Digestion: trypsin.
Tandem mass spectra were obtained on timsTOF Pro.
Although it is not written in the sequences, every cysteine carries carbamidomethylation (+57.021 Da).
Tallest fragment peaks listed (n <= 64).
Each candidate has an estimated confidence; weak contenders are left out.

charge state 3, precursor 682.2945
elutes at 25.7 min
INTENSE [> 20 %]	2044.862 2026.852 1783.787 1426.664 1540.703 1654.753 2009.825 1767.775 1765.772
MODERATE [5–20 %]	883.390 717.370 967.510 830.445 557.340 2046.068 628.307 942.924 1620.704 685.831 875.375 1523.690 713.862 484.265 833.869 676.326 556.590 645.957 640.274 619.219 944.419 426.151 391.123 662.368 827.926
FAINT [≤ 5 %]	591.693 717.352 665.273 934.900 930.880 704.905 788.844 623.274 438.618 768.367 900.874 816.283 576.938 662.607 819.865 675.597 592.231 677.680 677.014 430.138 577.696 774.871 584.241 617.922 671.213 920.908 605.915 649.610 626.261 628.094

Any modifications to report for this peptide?
No reportable modification.

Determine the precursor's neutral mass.
2043.862 Da, from (m/z − 1.00728) × 3.

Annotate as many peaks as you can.
391.123 b_3, 426.151 int CQH, 484.265 y_8++, 557.340 y_5, 619.219 b_5, 628.307 y_10++, 676.326 y_11-H2O++, 717.370 y_6, 830.445 y_7, 883.390 y_15-H2O++, 942.924 y_16++, 967.510 y_8, 1426.664 y_12, 1523.690 y_13-NH3, 1540.703 y_13, 1654.753 y_14, 1765.772 y_15-H2O, 1783.787 y_15, 2044.862 p

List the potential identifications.
CTENNGNCQHLCLATPR - firm, 99%

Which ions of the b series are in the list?
b3 and b5.

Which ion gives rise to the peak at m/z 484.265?
What appears at m/z 484.265 is y_8++, namely the last 8 residues (HLCLATPR), charge 2+.

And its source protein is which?
Very low-density lipoprotein receptor-like (lrp13, A0A8C9ZWA4, Sander lucioperca), residues 1120 to 1136.